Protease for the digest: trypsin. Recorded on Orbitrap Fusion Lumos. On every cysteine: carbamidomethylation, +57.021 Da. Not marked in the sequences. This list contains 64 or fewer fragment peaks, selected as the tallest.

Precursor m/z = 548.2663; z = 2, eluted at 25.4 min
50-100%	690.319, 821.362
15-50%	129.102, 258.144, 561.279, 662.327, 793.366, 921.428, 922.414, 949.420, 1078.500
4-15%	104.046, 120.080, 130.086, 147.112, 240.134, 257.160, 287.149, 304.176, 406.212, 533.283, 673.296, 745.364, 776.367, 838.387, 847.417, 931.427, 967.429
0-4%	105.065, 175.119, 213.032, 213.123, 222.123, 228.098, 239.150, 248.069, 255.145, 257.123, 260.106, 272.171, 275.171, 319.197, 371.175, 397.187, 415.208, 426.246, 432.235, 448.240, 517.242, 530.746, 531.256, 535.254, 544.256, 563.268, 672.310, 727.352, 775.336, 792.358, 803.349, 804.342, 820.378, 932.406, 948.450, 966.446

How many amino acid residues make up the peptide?
It has 8 residues.

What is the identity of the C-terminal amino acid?
That is lysine (K).

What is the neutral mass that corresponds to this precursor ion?
In daltons, 1094.518, from (m/z − 1.00728) × 2.

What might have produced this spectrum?
FRQEEMQK
Estimated probability: 99%

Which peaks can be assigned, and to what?
y1+ at 147.112, y2+ at 275.171, y3+ at 406.212, y4+ at 535.254, y6+ at 792.358, y7+ at 948.450, b2+ at 304.176, b3+ at 432.235, b4+ at 561.279, b5+ at 690.319, b6+ at 821.362, b7+ at 949.420, y1-H2O+ at 129.102, y1-NH3+ at 130.086, y2-H2O+ at 257.160, y2-NH3+ at 258.144, y4-H2O+ at 517.242, y6-NH3+ at 775.336, b2-NH3+ at 287.149, b3-NH3+ at 415.208, b4-NH3+ at 544.256, b5-H2O+ at 672.310, b5-NH3+ at 673.296, b6-H2O+ at 803.349, b6-NH3+ at 804.342, a4+ at 533.283, a5+ at 662.327, a6+ at 793.366, a7+ at 921.428, MQ internal at 260.106, imm. F at 120.080
Probable co-eluting peptide: SCANVDEATK [z=2] - b2+ at 248.069, y3+ at 319.197, y4+ at 448.240, y5+ at 563.268, y8+ at 847.417